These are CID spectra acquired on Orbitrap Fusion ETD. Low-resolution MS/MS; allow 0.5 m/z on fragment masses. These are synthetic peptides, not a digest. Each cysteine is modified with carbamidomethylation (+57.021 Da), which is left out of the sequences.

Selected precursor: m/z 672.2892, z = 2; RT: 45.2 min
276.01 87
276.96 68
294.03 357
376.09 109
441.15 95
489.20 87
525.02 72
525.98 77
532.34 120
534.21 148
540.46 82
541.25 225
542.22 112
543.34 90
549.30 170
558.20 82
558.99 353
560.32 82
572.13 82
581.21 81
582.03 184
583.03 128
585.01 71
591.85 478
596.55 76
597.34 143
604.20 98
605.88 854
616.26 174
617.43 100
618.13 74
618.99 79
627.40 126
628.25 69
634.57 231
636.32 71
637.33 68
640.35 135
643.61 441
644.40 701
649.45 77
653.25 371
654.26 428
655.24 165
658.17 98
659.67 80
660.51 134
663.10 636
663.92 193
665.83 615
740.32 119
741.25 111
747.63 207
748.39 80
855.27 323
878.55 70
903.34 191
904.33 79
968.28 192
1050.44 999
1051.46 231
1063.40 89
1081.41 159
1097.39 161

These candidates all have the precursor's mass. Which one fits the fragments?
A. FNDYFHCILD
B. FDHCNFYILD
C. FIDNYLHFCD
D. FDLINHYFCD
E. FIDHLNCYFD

D

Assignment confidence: firm
Labelled peaks: 294.03 = y2 +CD | 441.15 = y3 +F | 604.20 = y4 +Y | 741.25 = y5 +H | 855.27 = y6 +N | 968.28 = y7 +I | 1081.41 = y8 +L | 541.25 = y8²⁺ | 376.09 = b3 +FDL | 489.20 = b4 +I | 740.32 = b6 +NH | 903.34 = b7 +Y | 1050.44 = b8 +F | 605.88 = b9²⁺ +C | 276.01 = y2-H2O | 1063.40 = y8-H2O | 663.10 = precursor-H2O²⁺ | 904.33 = b7 isotope | 1051.46 = b8 isotope